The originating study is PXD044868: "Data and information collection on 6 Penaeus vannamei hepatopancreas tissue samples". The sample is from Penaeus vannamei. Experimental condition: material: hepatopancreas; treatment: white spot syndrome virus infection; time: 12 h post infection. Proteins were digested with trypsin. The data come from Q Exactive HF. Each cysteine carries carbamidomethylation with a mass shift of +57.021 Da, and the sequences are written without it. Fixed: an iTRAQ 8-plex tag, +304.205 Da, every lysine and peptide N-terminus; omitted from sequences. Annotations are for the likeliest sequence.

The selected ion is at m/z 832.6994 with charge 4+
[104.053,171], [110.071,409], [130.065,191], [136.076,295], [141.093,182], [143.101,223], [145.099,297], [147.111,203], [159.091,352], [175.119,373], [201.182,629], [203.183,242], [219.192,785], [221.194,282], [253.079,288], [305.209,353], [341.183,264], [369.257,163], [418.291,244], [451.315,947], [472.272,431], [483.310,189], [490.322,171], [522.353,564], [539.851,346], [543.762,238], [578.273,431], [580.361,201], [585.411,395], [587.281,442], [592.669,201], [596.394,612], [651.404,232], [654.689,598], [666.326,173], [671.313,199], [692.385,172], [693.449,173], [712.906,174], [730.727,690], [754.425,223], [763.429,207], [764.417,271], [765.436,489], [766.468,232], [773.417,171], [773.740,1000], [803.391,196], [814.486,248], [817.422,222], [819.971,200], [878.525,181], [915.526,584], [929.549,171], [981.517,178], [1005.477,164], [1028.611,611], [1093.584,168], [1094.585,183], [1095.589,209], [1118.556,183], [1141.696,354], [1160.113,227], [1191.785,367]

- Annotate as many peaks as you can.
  {"451.315": "y1", "522.353": "y2", "651.404": "y3", "765.436": "y4", "878.525": "y5", "369.257": "b1^2+", "490.322": "b3^2+", "712.906": "b7^2+", "763.429": "b8^2+", "819.971": "b9^2+", "592.669": "b10^3+", "654.689": "b12^3+", "692.385": "b13^3+", "1095.589": "b14^2+", "730.727": "b14^3+", "1160.113": "b15^2+", "773.740": "b15^3+", "817.422": "b16^3+", "754.425": "b8-H2O^2+", "104.053": "imm M", "110.071": "imm H"}

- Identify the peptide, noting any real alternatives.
  1) KLEGEMQTLHADLDEMLNEAK 99%